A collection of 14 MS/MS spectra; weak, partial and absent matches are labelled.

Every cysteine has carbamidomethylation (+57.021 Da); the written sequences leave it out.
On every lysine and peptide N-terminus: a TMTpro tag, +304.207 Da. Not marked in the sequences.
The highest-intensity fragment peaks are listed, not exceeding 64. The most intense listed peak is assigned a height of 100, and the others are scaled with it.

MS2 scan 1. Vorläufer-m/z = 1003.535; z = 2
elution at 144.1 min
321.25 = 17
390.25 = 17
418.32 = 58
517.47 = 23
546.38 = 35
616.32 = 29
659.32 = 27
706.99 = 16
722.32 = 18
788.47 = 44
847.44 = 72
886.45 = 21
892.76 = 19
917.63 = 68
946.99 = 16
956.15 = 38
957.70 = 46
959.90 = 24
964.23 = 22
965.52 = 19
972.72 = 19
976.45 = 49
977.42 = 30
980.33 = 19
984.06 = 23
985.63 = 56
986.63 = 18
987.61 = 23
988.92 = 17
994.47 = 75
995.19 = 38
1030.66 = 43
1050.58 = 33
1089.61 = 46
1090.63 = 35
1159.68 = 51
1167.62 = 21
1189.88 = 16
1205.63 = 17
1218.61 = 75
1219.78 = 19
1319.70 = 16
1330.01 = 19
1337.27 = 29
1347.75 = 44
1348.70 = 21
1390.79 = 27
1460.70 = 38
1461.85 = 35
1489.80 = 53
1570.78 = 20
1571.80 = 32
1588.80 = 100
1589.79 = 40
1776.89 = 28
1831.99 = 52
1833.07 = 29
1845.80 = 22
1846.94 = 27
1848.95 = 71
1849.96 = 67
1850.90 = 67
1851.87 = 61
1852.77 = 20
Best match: IQLEEIECAVLNDR (0.99)
Source protein: Aftiphilin (AFTPH, Q6ULP2) | Residues whose order the peaks leave open: L11-D13
Identified fragments: [(1588.80, "y(13)"), (994.47, "prec-H2O++"), (1218.61, "y(10)"), (847.44, "y(7)"), (917.63, "b(5)"), (418.32, "b(1)"), (1489.80, "b(10)"), (1831.99, "b(13)"), (1159.68, "b(7)"), (976.45, "y(8)"), (1089.61, "y(9)"), (1347.75, "y(11)"), (788.47, "b(4)"), (1030.66, "b(6)"), (1589.79, "y(13) 13C"), (1460.70, "y(12)"), (1090.63, "y(9) 13C"), (546.38, "b(2)"), (1461.85, "y(12) 13C"), (977.42, "y(8) 13C"), (616.32, "y(5)"), (1833.07, "b(13) 13C"), (1390.79, "b(9)"), (659.32, "b(3)"), (517.47, "y(4)"), (1348.70, "y(11) 13C"), (1570.78, "y(13)-H2O"), (1219.78, "y(10) 13C"), (390.25, "a(1)"), (1319.70, "b(8)")]

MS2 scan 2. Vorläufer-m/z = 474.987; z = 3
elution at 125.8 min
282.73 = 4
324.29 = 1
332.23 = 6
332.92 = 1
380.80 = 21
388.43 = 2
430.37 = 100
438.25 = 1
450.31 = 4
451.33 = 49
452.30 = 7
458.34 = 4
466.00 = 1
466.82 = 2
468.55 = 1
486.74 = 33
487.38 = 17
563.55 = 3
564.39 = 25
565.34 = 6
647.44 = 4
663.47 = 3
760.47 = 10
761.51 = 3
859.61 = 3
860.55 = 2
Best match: LSAAIVLK (0.99)
Source protein: Nuclear pore complex protein Nup133 (NUP133, Q8WUM0) | Residues whose order the peaks leave open: L1-A4
Identified fragments: [(430.37, "b(6)++"), (451.33, "y(1)"), (486.74, "b(7)++"), (564.39, "y(2)"), (380.80, "b(5)++"), (760.47, "b(5)"), (452.30, "y(1) 13C"), (332.23, "y(3)++"), (565.34, "y(2) 13C"), (647.44, "b(4)"), (282.73, "y(2)++"), (859.61, "b(6)"), (761.51, "b(5) 13C"), (663.47, "y(3)"), (860.55, "b(6) 13C")]

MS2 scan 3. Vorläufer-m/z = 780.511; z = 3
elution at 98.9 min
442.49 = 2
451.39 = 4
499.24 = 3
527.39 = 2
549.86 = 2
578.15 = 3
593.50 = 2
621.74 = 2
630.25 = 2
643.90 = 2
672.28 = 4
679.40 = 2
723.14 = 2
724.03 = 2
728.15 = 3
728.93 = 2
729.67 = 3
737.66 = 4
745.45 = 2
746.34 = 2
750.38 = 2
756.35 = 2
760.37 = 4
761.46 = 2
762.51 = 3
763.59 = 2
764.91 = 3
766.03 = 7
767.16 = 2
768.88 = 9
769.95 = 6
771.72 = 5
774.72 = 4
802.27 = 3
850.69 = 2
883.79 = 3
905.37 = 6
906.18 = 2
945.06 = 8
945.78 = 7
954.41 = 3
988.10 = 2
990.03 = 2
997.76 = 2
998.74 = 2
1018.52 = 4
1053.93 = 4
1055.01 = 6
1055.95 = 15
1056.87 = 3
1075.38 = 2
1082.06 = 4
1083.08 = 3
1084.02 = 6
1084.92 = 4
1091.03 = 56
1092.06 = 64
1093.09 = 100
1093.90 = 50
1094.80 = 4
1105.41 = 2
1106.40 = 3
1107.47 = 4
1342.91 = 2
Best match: KLFTSTGLKK (0.90)
Source protein: A-kinase anchor protein 12 (AKAP12, Q02952) | Residues whose order the peaks leave open: L2-F3, T4-S5, G7-L8
Identified fragments: [(737.66, "b(1)"), (1053.93, "y(4)"), (451.39, "y(1)"), (802.27, "y(9)++"), (578.15, "y(5)++"), (883.79, "y(2)"), (997.76, "b(3)")]

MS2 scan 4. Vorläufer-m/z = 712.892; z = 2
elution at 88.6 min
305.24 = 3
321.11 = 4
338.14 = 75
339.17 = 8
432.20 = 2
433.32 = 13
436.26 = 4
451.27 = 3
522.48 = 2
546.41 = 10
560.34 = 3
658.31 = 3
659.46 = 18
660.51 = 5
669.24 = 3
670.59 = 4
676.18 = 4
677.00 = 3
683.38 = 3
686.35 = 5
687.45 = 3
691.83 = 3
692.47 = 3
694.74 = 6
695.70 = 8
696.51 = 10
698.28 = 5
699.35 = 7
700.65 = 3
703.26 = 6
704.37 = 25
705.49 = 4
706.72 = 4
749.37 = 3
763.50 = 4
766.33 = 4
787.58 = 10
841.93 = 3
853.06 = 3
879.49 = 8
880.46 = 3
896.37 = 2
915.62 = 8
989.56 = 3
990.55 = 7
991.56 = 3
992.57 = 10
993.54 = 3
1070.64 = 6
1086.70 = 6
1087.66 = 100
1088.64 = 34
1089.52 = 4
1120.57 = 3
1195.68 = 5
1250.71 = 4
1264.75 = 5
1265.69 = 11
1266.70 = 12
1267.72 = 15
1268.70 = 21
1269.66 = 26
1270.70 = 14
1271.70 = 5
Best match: QLIQQGDYR (0.99)
Source protein: Progesterone-induced-blocking factor 1 (PIBF1, Q8WXW3) | Residues whose order the peaks leave open: G6-D7
Identified fragments: [(1087.66, "b(7)"), (338.14, "y(2)"), (1088.64, "b(7) 13C"), (659.46, "b(3)"), (433.32, "b(1)"), (992.57, "y(8)"), (546.41, "b(2)"), (787.58, "b(4)"), (879.49, "y(7)"), (915.62, "b(5)"), (1070.64, "b(7)-NH3"), (660.51, "b(3) 13C"), (766.33, "y(6)"), (436.26, "y(3)-NH3"), (321.11, "y(2)-NH3"), (1250.71, "b(8)"), (749.37, "y(6)-NH3"), (880.46, "y(7) 13C"), (993.54, "y(8) 13C")]

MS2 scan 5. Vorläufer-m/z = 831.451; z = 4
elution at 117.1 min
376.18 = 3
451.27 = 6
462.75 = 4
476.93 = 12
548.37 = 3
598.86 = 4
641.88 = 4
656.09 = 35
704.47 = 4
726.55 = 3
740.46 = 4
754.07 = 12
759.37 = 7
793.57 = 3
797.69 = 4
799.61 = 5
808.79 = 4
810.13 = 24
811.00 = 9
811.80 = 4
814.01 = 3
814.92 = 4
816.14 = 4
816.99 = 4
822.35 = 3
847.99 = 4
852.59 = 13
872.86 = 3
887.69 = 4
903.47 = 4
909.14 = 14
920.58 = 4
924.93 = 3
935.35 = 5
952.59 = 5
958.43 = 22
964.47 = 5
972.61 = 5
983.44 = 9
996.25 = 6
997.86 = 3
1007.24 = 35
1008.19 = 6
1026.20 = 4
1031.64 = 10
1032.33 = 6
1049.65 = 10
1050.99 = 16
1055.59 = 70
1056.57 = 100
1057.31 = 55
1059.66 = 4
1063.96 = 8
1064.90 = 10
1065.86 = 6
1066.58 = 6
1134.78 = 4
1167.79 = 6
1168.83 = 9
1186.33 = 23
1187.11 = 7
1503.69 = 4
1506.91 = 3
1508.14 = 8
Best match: AGSKPFNPVLGETYECIREDK (0.99)
Residues whose order the peaks leave open: G2-K4, P8-V9, G11-E12, T13-D20
Identified fragments: [(656.09, "b(7)++"), (1007.24, "y(14)++"), (1186.33, "y(17)++"), (909.14, "y(12)++"), (852.59, "y(11)++"), (476.93, "b(4)++"), (754.07, "b(9)++"), (1049.65, "b(5)"), (1031.64, "b(5)-H2O"), (983.44, "y(20)+++"), (1168.83, "a(6)"), (1063.96, "y(15)++"), (451.27, "y(1)"), (952.59, "b(4)"), (598.86, "b(6)++"), (903.47, "b(12)++"), (1506.91, "b(9)"), (548.37, "y(2)-H2O"), (376.18, "b(1)")]

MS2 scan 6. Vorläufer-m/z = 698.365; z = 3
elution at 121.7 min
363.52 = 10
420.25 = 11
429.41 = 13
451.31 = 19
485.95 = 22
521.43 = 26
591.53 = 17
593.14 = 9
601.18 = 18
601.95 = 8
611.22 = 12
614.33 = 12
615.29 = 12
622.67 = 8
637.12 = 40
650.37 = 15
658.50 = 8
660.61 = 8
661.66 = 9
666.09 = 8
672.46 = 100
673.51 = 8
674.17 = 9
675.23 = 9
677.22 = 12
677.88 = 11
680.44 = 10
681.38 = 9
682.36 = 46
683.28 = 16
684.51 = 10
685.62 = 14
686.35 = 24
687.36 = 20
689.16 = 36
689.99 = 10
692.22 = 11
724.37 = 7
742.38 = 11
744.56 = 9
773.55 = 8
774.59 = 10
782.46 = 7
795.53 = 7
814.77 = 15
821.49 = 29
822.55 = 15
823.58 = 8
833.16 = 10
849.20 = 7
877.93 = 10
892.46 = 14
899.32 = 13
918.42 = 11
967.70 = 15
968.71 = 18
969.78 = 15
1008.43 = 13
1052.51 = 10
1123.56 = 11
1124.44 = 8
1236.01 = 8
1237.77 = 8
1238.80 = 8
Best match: AHGSSILACAPLYSWR (0.99)
Source protein: Integrin alpha-5 (ITGA5, P08648) | Residues whose order the peaks leave open: A1-S5, Y13-R16
Identified fragments: [(637.12, "b(10)++"), (821.49, "y(6)"), (521.43, "b(8)++"), (485.95, "b(7)++"), (601.18, "b(9)++"), (822.55, "y(6) 13C"), (685.62, "b(11)++"), (892.46, "y(7)"), (429.41, "b(6)++"), (611.22, "y(4)"), (1123.56, "y(9)"), (742.38, "b(12)++"), (1052.51, "y(8)"), (744.56, "b(5)"), (1124.44, "y(9) 13C"), (724.37, "y(5)")]

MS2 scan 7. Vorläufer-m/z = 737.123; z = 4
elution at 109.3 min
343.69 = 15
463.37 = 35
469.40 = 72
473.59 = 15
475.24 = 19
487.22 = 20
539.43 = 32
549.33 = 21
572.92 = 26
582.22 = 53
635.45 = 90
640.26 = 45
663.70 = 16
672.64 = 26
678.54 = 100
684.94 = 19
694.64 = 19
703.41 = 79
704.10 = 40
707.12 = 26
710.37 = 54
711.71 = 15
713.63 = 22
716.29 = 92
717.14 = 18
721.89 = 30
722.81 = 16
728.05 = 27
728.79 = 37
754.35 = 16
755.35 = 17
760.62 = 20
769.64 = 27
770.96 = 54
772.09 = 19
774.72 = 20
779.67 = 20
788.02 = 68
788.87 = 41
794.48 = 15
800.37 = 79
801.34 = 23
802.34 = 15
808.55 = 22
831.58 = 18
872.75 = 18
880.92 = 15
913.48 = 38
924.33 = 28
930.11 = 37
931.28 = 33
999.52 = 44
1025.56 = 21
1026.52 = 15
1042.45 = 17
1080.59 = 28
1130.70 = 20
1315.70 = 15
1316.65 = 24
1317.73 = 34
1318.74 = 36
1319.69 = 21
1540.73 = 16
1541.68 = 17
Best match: MIHTGEKPLQCEICGFTCR (0.99)
Source protein: E3 ubiquitin-protein ligase ZFP91 (ZFP91, Q96JP5) | Residues whose order the peaks leave open: M1-I2, T4-E6, P8-L9, G15-R19
Identified fragments: [(678.54, "b(12)+++"), (716.29, "b(13)+++"), (635.45, "b(11)+++"), (800.37, "y(6)"), (703.41, "b(7)++"), (770.96, "y(12)++"), (582.22, "b(10)+++"), (640.26, "y(5)"), (913.48, "y(7)"), (539.43, "b(9)+++"), (769.64, "b(14)+++ or b(4)-H2O"), (801.34, "y(6) 13C"), (808.55, "b(9)++"), (549.33, "b(2)"), (1025.56, "y(8)-NH3"), (487.22, "b(6)++"), (1130.70, "y(16)++"), (872.75, "b(10)++"), (1541.68, "y(12) 13C"), (1042.45, "y(8)"), (754.35, "y(16)+++"), (1540.73, "y(12)"), (343.69, "b(3)++"), (1026.52, "y(8)-NH3 13C")]

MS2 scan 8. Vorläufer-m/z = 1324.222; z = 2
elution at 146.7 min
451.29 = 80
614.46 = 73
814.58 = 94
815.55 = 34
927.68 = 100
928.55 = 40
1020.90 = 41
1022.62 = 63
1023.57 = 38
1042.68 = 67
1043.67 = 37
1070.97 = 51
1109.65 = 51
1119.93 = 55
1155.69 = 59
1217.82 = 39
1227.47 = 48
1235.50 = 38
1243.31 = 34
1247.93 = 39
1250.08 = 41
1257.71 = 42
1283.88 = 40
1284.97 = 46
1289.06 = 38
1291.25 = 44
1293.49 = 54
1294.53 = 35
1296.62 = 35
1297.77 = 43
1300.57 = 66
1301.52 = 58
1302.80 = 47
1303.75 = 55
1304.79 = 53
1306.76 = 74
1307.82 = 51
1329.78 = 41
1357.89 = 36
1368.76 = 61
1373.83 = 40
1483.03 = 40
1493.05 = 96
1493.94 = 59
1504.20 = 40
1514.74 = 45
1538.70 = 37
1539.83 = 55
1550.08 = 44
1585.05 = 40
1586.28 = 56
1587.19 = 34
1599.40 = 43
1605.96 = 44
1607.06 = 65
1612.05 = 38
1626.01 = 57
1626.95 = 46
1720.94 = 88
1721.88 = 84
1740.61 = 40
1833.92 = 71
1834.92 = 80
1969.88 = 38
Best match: LFLTNESGYYLDISLYK (0.50) or LFITNESGYYLDISLYK (0.50)
Leucine and isoleucine cannot be told apart here.
Identified fragments, assuming the first: [(927.68, "y(5)"), (814.58, "y(4)"), (1720.94, "b(12)"), (1721.88, "b(12) 13C"), (451.29, "y(1)"), (614.46, "y(2)"), (1042.68, "y(6)"), (1022.62, "b(6)"), (1155.69, "y(7)"), (1626.01, "y(11)"), (1109.65, "b(7)"), (1626.95, "y(11) 13C"), (1605.96, "b(11)"), (1329.78, "b(9)"), (928.55, "y(5) 13C"), (1023.57, "b(6) 13C"), (1043.67, "y(6) 13C"), (815.55, "y(4) 13C")]

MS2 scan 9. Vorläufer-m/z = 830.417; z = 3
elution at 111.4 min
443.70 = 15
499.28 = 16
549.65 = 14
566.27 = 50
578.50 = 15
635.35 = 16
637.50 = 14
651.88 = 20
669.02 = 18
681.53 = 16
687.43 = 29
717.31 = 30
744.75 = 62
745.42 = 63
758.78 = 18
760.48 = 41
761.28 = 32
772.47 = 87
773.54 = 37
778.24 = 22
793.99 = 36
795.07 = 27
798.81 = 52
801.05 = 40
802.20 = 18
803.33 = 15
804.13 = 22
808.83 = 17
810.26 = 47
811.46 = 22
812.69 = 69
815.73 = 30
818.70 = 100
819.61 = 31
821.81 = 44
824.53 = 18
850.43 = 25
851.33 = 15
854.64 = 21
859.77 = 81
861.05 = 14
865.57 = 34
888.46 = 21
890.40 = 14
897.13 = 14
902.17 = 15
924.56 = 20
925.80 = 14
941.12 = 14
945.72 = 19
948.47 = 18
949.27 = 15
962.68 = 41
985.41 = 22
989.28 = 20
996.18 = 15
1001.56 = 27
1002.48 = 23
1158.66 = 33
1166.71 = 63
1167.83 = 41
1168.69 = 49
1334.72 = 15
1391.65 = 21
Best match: LGCHPQTGFADIQGHPFFR (0.99)
Source protein: Protein kinase C iota type (PRKCI, P41743) | Residues whose order the peaks leave open: L1-C3, P5-Q6, A10-D11, G14-H15, P16-R19
Identified fragments: [(772.47, "b(4)"), (859.77, "y(15)++"), (744.75, "b(11)++"), (566.27, "y(4)"), (962.68, "b(15)++"), (760.48, "y(6)"), (773.54, "b(4) 13C"), (865.57, "b(13)++"), (687.43, "b(10)++ or y(12)-H2O++"), (1001.56, "y(8)"), (1391.65, "y(12)"), (888.46, "y(7)"), (651.88, "b(9)++"), (824.53, "prec-H2O+++"), (635.35, "b(3)"), (499.28, "b(6)++"), (578.50, "b(8)++"), (1334.72, "y(11)")]

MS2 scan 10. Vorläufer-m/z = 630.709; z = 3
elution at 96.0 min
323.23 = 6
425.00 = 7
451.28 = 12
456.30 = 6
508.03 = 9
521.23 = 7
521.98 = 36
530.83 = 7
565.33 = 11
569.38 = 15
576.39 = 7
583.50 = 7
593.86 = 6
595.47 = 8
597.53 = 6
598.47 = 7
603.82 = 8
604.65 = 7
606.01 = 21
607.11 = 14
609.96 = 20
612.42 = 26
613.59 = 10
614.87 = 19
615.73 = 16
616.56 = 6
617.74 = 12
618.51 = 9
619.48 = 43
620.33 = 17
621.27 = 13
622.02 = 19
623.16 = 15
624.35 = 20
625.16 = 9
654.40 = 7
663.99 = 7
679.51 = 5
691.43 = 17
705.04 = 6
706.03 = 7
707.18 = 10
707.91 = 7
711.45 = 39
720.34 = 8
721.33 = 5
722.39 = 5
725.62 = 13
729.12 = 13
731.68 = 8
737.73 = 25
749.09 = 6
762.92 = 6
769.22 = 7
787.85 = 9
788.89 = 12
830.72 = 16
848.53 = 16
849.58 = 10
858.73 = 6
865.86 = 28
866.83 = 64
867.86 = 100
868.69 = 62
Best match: KSSMPWNK (0.90)
Source protein: RNA cytosine C(5)-methyltransferase NSUN2 (NSUN2, Q08J23) | Residues whose order the peaks leave open: K1-M4, P5-W6
Identified fragments: [(711.45, "b(7)-H2O++"), (521.98, "b(4)++"), (848.53, "y(4)"), (451.28, "y(1)"), (565.33, "y(2)"), (849.58, "y(4) 13C"), (425.00, "y(4)++")]

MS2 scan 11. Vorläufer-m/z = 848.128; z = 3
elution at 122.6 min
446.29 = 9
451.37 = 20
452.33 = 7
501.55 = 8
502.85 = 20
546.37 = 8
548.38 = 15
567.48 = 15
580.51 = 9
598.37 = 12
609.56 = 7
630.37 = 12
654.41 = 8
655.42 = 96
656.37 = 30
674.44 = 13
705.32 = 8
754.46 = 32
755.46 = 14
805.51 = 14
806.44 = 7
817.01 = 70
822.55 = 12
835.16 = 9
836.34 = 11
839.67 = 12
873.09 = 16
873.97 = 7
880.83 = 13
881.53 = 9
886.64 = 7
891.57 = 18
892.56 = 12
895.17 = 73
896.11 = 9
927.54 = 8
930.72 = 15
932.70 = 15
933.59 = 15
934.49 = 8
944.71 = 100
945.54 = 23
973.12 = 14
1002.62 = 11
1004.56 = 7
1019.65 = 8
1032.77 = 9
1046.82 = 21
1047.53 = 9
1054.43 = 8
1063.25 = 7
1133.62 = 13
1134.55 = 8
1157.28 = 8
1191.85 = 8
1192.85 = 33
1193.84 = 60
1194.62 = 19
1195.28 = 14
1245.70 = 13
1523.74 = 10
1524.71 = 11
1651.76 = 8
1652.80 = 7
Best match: LQQMQAESGFVQHVGFK (0.99)
Source protein: ZZ-type zinc finger-containing protein 3 (ZZZ3, Q8IYH5) | Residues whose order the peaks leave open: M4-A6, S8-V11
Identified fragments: [(944.71, "b(14)++"), (655.42, "y(3)"), (895.17, "b(13)++"), (754.46, "y(4)"), (656.37, "y(3) 13C"), (1046.82, "b(16)++"), (451.37, "y(1)"), (891.57, "y(5)"), (567.48, "b(7)++"), (973.12, "b(15)++"), (755.46, "y(4) 13C"), (805.51, "b(4) or y(12)++"), (1133.62, "b(7)"), (674.44, "b(3)"), (892.56, "y(5) 13C"), (598.37, "y(2)"), (630.37, "b(9)-H2O++"), (1002.62, "y(6)-NH3"), (1524.71, "b(11) 13C"), (1523.74, "b(11)"), (446.29, "y(5)++"), (1651.76, "b(12)"), (1134.55, "b(7) 13C"), (705.32, "y(10)++"), (546.37, "b(2)"), (1019.65, "y(6)"), (1004.56, "b(6)"), (1652.80, "b(12) 13C"), (1063.25, "y(16)++"), (452.33, "y(1) 13C")]

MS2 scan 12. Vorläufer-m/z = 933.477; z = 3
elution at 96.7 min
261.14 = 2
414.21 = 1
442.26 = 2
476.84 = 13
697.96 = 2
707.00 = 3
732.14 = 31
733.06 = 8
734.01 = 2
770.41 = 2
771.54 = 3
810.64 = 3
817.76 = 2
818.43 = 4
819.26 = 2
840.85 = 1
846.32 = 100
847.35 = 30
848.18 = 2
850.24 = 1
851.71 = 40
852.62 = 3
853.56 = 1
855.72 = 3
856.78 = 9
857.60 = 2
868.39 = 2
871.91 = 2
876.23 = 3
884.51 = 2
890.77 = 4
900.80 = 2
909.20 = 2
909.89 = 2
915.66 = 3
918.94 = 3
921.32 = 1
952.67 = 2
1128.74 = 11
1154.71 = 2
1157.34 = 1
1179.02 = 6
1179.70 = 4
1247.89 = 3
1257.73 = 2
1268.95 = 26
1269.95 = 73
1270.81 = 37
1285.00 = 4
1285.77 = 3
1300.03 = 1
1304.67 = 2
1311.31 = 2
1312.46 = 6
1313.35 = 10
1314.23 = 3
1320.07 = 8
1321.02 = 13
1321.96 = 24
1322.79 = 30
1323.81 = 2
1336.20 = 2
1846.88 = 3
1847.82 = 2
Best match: HTPLVEFEEEESDKRESE (0.90)
Source protein: Methylcrotonoyl-CoA carboxylase subunit alpha, mitochondrial (MCCC1, Q96RQ3) | Residues whose order the peaks leave open: T2-E8, E10-D13, K14-E16
Identified fragments: [(476.84, "y(5)++"), (1128.74, "b(7) or y(16)++"), (1179.02, "y(17)++"), (1846.88, "b(13)"), (771.54, "y(10)++"), (855.72, "b(16)+++"), (707.00, "y(9)++"), (952.67, "y(5)"), (884.51, "b(17)+++"), (442.26, "b(1)"), (1847.82, "b(13) 13C")]

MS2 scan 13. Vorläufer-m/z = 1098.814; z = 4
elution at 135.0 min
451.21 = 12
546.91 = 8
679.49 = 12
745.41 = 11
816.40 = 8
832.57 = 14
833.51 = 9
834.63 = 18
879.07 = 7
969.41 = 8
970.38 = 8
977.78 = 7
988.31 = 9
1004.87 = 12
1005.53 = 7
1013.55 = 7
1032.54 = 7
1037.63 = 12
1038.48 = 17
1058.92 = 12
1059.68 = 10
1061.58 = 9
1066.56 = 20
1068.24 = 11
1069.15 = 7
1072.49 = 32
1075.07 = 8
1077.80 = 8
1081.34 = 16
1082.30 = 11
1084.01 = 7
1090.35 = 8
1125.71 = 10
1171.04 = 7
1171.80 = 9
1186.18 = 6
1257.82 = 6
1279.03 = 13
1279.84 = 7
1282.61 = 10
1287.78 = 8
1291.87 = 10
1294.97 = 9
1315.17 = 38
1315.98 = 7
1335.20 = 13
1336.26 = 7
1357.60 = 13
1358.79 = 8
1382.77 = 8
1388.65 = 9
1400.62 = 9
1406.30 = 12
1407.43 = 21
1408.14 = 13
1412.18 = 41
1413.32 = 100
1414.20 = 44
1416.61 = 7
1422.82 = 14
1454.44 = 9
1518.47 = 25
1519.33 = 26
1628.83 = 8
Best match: STEESLSEDVFTESELSPIREELVSSDELRQDK (0.90)
Source protein: Oxidation resistance protein 1 (OXR1, Q8N573) | Residues whose order the peaks leave open: S1-E3, E4-S7, E8-D9, V10-E13, S14-E22, L23-D27, E28-D32
Identified fragments: [(1038.48, "b(7)"), (832.57, "y(4)-H2O"), (451.21, "y(1)"), (1037.63, "y(24)+++"), (1004.87, "y(23)+++ or y(14)++"), (1282.61, "b(9)"), (833.51, "y(4)-H2O 13C"), (1400.62, "b(22)++"), (546.91, "y(6)++"), (879.07, "y(20)+++"), (1257.82, "y(30)+++")]

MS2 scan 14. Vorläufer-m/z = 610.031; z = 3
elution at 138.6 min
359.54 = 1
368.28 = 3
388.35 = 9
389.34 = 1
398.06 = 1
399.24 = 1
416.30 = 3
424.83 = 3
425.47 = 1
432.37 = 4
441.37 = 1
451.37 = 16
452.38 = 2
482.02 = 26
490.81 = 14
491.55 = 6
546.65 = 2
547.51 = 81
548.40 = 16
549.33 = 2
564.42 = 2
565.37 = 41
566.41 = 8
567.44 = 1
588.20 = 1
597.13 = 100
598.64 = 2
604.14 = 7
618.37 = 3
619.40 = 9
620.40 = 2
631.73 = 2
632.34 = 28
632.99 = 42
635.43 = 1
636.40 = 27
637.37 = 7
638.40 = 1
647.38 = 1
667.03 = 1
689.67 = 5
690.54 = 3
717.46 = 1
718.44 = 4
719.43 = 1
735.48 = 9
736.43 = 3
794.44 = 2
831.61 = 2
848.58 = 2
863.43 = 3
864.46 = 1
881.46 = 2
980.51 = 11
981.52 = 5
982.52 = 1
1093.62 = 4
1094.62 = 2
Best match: NLDFSVIVANK (0.99)
Source protein: Desmoglein-2 (DSG2, Q14126) | Residues whose order the peaks leave open: N1-S5
Identified fragments: [(597.13, "b(8)++"), (547.51, "b(7)++"), (565.37, "y(2)"), (632.34, "b(9)++"), (636.40, "y(3)"), (482.02, "b(6)-H2O++"), (451.37, "y(1)"), (490.81, "b(6)++"), (980.51, "b(6)"), (619.40, "a(3) or y(3)-NH3"), (735.48, "y(4)"), (566.41, "y(2) 13C"), (637.37, "y(3) 13C"), (981.52, "b(6) 13C"), (1093.62, "b(7)"), (718.44, "y(4)-NH3"), (432.37, "b(5)-H2O++"), (736.43, "y(4) 13C"), (424.83, "y(5)++"), (368.28, "y(4)++"), (618.37, "y(3)-H2O"), (863.43, "b(5)-H2O"), (452.38, "y(1) 13C"), (1094.62, "b(7) 13C"), (848.58, "y(5)"), (881.46, "b(5)"), (719.43, "y(4)-NH3 13C")]

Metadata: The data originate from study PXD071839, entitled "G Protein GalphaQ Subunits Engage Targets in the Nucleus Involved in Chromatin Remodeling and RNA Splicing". Species of origin: Homo sapiens. Experimental condition: strain: HEK293A; material: cells; extract: streptavidin pulldown of biotinylated proteins; multiplexed conditions: Galphaq(Q209L)-TurboID, Galphaq(wild type)-TurboID, TurboID-CaaX control. Cleavage enzyme: trypsin. Instrument = Orbitrap Fusion; fragmentation = CID. The fragment scans are low resolution (about ±0.5 m/z).